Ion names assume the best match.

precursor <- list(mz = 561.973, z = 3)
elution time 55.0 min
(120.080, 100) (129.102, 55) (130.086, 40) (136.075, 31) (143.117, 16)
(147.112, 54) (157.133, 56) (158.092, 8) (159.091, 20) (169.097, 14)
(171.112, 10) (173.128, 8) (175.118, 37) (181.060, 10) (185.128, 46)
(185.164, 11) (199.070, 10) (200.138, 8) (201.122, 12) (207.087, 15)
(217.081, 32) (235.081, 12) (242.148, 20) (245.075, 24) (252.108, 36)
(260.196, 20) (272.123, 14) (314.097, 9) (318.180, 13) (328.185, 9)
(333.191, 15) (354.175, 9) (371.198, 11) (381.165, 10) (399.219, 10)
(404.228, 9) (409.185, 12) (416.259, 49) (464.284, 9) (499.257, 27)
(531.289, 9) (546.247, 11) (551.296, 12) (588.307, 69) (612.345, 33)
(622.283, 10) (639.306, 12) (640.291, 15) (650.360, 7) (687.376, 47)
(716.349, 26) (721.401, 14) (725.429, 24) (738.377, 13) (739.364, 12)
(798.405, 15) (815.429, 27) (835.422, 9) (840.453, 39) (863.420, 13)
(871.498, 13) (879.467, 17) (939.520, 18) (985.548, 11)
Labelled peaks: 175.118: y1 +R; 416.259: y4 +GIA; 531.289: y5 +D; 588.307: y6 +G; 687.376: y7 +V; 815.429: y8 +Q; 272.123: b2 +(+57.02)-VD; 158.092: y1-NH3; 798.405: y8-NH3; 399.219: y8-H2O(2+); 639.306: b6-H2O; 640.291: b6-NH3; 738.377: b7-H2O; 739.364: b7-NH3; 129.102: a1; 242.148: internal-GIA
Call: (+57.02)-VDNIGTVLQVGDGIAR
How sure: tentative, 40%
Next best: VD(+57.02)NIGTVLQVGDGIAR [doubtful, 30%]
Neutral mass: 1682.897 Da

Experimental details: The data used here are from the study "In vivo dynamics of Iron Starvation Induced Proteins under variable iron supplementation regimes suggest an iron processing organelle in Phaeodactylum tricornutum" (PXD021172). The sample under study is from Phaeodactylum tricornutum. Digestion was done with trypsin. The instrument in this experiment was Q Exactive Plus.